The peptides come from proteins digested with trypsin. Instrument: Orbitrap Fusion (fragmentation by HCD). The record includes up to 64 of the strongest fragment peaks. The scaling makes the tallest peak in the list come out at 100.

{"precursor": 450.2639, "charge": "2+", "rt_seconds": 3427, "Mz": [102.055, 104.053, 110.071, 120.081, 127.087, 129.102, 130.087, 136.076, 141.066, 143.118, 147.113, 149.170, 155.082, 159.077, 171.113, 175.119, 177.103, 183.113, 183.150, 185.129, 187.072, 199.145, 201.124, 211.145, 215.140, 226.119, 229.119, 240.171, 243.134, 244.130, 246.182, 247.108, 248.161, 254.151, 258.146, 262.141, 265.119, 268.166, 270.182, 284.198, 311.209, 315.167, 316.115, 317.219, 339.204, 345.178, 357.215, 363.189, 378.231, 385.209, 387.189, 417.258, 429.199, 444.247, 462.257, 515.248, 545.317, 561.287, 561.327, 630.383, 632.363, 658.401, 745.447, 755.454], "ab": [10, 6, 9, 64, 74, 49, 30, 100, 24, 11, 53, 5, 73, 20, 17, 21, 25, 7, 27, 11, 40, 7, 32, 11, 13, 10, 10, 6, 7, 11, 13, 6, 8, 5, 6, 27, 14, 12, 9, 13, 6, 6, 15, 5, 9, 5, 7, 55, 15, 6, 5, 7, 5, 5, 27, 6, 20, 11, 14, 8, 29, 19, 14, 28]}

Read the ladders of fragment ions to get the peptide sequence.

The precursor's neutral mass is 898.513 Da, given m/z 450.2639 and charge 2+.

y ladder, read from the C-terminal end, beginning with water plus a proton (19.018):
y1 147.113: +128.095 = K
y2 262.141: +115.028 = D
y3 363.189: +101.048 = T
y4 462.257: +99.068 = V
y5 561.327: +99.070 = V
y6 632.363: +71.036 = A
y7 745.447: +113.084 = L/I
MH+ exceeds the last y ion by 154.07, corresponding to a gap that may be G + P (this step gives no order)

Series: b; read from: N-terminus; start: a proton (1.007):
b2 155.082: +154.075 = a gap that may be G + P (this step gives no order)
b3 268.166: +113.084 = L/I
b4 339.204: +71.038 = A

Sequence with mass gaps: [154.075 Da]LAVVTDK. L = Leu or Ile.

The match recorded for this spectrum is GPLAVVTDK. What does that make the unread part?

154.075 Da is GP, whose residues add up to 154.074.
Peptide mass: 898.512 Da (calculated).

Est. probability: 0.99
Matched peaks: 127.087 (a2); 129.102 (y1-18); 130.087 (y1-17); 147.113 (y1); 155.082 (b2); 240.171 (a3); 244.130 (y2-18); 262.141 (y2); 268.166 (b3); 270.182 (int(AVV)); 284.198 (int(LAV)); 311.209 (a4); 339.204 (b4); 345.178 (y3-18); 363.189 (y3); 444.247 (y4-18); 462.257 (y4); 561.327 (y5); 632.363 (y6); 745.447 (y7)